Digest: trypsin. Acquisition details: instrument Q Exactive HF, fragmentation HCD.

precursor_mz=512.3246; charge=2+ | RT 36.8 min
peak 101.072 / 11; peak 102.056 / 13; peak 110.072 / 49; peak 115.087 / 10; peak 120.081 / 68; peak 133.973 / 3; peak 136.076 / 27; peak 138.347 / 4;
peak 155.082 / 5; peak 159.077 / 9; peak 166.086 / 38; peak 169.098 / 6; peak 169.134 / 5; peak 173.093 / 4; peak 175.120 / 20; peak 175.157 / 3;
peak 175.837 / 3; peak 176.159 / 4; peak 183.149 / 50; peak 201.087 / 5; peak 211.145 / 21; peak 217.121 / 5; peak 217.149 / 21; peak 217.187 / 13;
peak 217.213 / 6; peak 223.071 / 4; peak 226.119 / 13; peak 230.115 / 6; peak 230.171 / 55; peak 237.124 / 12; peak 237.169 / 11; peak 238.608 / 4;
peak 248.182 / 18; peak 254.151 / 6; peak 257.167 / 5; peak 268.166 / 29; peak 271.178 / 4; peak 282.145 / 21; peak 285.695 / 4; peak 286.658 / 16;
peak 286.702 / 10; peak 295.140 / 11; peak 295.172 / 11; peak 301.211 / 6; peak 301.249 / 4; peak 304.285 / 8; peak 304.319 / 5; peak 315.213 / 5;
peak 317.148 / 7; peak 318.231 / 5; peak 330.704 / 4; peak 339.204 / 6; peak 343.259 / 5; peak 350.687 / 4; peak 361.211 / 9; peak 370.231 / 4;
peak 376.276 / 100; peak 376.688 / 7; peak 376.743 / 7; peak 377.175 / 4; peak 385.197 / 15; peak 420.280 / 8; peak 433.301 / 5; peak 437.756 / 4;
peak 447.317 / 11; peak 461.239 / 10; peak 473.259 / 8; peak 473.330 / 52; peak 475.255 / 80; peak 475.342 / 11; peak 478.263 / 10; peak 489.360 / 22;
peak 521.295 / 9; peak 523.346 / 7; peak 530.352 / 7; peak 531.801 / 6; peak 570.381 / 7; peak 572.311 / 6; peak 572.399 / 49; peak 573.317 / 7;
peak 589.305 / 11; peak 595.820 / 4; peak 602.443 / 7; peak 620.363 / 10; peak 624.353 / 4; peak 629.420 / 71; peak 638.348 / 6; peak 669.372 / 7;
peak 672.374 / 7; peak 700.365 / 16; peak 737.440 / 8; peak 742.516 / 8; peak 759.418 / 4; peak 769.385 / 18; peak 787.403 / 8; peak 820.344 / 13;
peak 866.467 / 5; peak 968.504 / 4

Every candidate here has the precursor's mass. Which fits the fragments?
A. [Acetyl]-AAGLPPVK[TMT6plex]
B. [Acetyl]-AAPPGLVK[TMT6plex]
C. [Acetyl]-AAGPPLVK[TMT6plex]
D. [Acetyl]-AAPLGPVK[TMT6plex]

D. Matched b and y ions stand at 4 for A, 5 for B, 3 for C and 7 for D.

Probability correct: 0.99
Peaks accounted for: 376.276: y1, 629.420: y4, 230.171: intact tag, 572.399: y3, 268.166: int(PLG), 282.145: b3, 475.342: y2, 420.280: y6^2, 339.204: int(APLG), 254.151: a3, 315.213: y4^2